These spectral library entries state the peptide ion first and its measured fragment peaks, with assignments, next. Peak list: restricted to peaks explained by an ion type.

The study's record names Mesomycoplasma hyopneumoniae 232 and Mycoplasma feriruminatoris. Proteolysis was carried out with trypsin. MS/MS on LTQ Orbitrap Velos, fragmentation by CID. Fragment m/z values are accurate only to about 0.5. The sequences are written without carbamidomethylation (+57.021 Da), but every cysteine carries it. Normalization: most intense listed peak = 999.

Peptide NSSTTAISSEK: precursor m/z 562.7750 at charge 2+
185.10,87 b(2)-NH3
202.02,307 b(2)
271.08,109 b(3)-H2O
363.19,176 y(3)
372.10,195 b(4)-H2O
450.19,744 y(4)
451.27,104 y(4) M+1
473.15,121 b(5)-H2O
505.86,216 y(10)++
634.36,410 y(6)
635.34,135 y(6) M+1
657.32,103 b(7)-H2O
658.29,109 b(7)-NH3
675.32,102 b(7)
735.37,665 y(7)
736.38,144 y(7) M+1
836.45,999 y(8)
837.46,268 y(8) M+1
905.51,114 y(9)-H2O
923.50,841 y(9)
924.49,285 y(9) M+1
Match confidence: high, 99%

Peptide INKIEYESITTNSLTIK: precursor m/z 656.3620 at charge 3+
430.34,113 y(8)-H2O++
439.44,128 y(8)++
480.25,100 b(8)-H2O++
489.22,100 b(8)++
536.93,233 b(9)-H2O++
545.84,159 b(9)++
561.33,184 y(5)
596.44,268 b(10)++
598.29,157 b(5)
675.36,452 y(6)
676.41,149 y(6) M+1
761.40,104 b(6)
776.44,628 y(7)
777.47,305 y(7) M+1
803.79,101 b(14)++
854.74,152 b(15)++
877.46,999 y(8)
878.51,447 y(8) M+1
890.33,193 b(7)
910.91,98 b(16)++
959.42,135 b(8)-H2O
977.52,276 b(8)
Match confidence: high, 99%